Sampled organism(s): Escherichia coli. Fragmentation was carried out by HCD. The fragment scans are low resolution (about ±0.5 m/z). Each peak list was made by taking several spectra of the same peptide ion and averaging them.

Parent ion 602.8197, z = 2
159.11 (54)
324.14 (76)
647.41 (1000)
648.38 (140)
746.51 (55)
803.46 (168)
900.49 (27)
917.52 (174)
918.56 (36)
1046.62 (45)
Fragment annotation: y5 647.41, y5++ 324.14, y6 746.51, y7 803.46, y9 1046.62, b2 159.11, y8 or b9 917.52, y5 13C 648.38
Peptide call: ASENGVPVYLR, 0.99
Modified residues: none | Molecular formula: C53H85N15O17 | Monoisotopic mass: 1203.6248 Da | Bond coverage: 4 of 10 | Organism: Escherichia coli | Order not shown by the fragments: A1-S2, E3-N4, P7-R11